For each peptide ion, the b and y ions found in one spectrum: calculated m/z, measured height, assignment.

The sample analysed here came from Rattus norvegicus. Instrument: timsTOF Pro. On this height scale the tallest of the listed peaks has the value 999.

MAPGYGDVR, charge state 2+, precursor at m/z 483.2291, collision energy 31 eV
666.321 : 999 (y6)
274.187 : 604 (y2)
763.373 : 500 (y7)
446.236 : 432 (y4)
609.299 : 395 (y5)
834.410 : 328 (y8)
389.214 : 194 (y3)

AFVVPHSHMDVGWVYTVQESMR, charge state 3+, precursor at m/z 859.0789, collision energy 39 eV
219.113 : 999 (b2)
375.184 : 921 (y6²⁺)
318.181 : 817 (b3)
610.798 : 756 (b11²⁺)
863.414 : 730 (b15²⁺)
1013.472 : 721 (y8)
732.348 : 704 (b13²⁺)
639.308 : 686 (b12²⁺)
1031.467 : 478 (y17²⁺)
1112.541 : 469 (y9)
1298.620 : 426 (y10)
417.250 : 400 (b4)
781.882 : 391 (b14²⁺)
749.361 : 226 (y6)
1277.609 : 217 (b12)
1079.994 : 209 (y18²⁺)
650.293 : 200 (y5)
1355.641 : 200 (y11)
850.409 : 191 (y7)

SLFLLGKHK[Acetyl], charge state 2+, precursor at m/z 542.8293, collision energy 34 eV
348.192 : 999 (b3)
624.383 : 702 (y5)
511.299 : 507 (y4)
884.535 : 369 (y7)
737.467 : 355 (y6)
454.277 : 224 (y3)

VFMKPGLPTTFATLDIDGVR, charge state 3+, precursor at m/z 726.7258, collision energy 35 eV
888.479 : 999 (y8)
674.347 : 564 (y6)
959.516 : 535 (y9)
645.849 : 443 (b12²⁺)
378.185 : 393 (b3)
536.797 : 376 (b10²⁺)
486.273 : 355 (b9²⁺)
696.373 : 351 (b13²⁺)
966.517 : 322 (y18²⁺)
435.749 : 318 (b8²⁺)
1072.586 : 318 (b10)
1207.632 : 289 (y11)
1106.584 : 280 (y10)
773.438 : 255 (b7)
836.949 : 255 (y16²⁺)
331.209 : 251 (y3)
506.280 : 251 (b4)
247.144 : 247 (b2)
787.431 : 230 (y7)
971.538 : 217 (b9)
870.491 : 213 (b8)
1290.692 : 184 (b12)
446.236 : 171 (y4)
559.320 : 100 (y5)

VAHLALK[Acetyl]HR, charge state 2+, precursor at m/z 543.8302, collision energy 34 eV
666.405 : 999 (y5)
779.489 : 925 (y6)
308.172 : 375 (b3)
912.541 : 213 (b8)
595.367 : 208 (y4)
482.283 : 178 (y3)
775.482 : 151 (b7)
492.293 : 123 (b5)
916.548 : 123 (y7)
421.256 : 105 (b4)
605.377 : 101 (b6)
987.585 : 92 (y8)
312.178 : 22 (y2)